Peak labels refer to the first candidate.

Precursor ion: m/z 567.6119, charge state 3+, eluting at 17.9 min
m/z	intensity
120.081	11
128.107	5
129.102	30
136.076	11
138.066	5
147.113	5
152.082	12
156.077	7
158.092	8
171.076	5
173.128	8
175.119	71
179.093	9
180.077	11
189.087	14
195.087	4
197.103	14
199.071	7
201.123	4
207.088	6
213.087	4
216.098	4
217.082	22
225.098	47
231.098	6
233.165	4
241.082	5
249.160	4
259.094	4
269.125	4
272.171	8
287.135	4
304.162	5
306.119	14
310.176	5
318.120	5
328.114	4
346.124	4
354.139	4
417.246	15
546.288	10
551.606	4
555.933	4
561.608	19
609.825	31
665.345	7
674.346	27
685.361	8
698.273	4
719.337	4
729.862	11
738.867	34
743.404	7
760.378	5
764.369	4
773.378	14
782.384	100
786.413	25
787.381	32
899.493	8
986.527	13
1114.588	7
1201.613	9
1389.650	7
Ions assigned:
- y1, 175.119
- y2, 304.162
- y3, 417.246
- y4, 546.288
- y11^2+, 609.825
- y12^2+, 674.346
- y13^2+, 738.867
- y14^2+, 782.384
- b2, 225.098
- b3, 354.139
- b7, 698.273
- y1-NH3, 158.092
- y2-NH3, 287.135
- y5-NH3, 685.361
- y6-NH3, 786.413
- y7-NH3, 899.493
- y8-NH3, 986.527
- y10-NH3, 1114.588
- y11-NH3, 1201.613
- y12-H2O^2+, 665.345
- y13-H2O^2+, 729.862
- y14-H2O^2+, 773.378
- b2-H2O, 207.088
- a2, 197.103
- precursor-H2O^3+, 561.608
- int. SI-CO, 173.128
- int. SE-CO, 189.087
- int. SE-H2O, 199.071
- int. SI, 201.123
- int. SGA, 216.098
- int. SE, 217.082
- int. EE-CO, 231.098
- int. EE-H2O, 241.082
- int. EE, 259.094
- int. SEE-H2O, 328.114
- int. SEE, 346.124
Likeliest peptide: HSEESGASITRELER
Assignment confidence: 0.99
Matched intensity: 72% | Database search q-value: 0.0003

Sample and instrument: Conditions of this sample: organism: Alternaria alternata; material: resting conidia. The sample was digested using trypsin. Instrument used: Q Exactive.